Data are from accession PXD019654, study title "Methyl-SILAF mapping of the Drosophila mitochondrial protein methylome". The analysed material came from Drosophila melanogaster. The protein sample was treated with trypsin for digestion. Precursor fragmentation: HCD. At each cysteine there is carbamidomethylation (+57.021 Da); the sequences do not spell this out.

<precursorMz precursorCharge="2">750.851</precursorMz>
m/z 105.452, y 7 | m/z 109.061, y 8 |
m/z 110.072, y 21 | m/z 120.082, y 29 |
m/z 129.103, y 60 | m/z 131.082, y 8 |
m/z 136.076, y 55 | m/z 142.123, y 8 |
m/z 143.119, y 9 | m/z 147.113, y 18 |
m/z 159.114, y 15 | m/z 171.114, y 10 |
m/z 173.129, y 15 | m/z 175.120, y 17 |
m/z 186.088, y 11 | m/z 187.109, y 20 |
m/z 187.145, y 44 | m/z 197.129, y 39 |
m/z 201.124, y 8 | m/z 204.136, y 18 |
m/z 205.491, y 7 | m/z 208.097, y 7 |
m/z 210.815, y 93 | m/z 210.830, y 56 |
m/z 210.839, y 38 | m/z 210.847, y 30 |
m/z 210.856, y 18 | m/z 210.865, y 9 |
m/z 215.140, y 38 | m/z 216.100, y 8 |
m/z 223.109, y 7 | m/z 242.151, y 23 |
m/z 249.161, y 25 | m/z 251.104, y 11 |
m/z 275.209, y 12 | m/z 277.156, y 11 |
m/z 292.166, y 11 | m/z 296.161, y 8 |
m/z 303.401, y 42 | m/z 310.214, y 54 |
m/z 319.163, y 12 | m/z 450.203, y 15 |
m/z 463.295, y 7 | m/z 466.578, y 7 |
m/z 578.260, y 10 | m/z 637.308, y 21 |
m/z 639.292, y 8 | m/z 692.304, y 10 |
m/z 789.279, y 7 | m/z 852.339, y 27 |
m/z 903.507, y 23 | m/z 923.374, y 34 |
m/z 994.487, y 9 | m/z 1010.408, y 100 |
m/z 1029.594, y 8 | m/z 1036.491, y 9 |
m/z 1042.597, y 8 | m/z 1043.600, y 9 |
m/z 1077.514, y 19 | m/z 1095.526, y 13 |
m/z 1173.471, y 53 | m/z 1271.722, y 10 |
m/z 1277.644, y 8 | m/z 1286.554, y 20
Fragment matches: 129.103 y1-H2O, 136.076 imm. Y, 147.113 y1, 187.109 y2-NH3, 187.145 a2, 197.129 b2-H2O, 204.136 y2, 215.140 b2, 223.109 int(YS-CO), 249.161 int(LY-CO), 251.104 int(YS), 277.156 int(LY), 310.214 b3-H2O, 319.163 y3, 450.203 y4, 578.260 y5, 692.304 y6, 852.339 y7, 923.374 y8, 1010.408 y9, 1173.471 y10, 1286.554 y11
ID: LTLYSACNQMDGK [0.99]
Mods: only the fixed ones
Formula: C62H101N17O22S2
Theoretical neutral mass: 1499.6749 Da
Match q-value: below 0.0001
From protein: Glycine--tRNA ligase (GlyRS, Q9VUK8)
Residues: 405-417
Species: Drosophila melanogaster
Precursor neutral mass: 1499.687 Da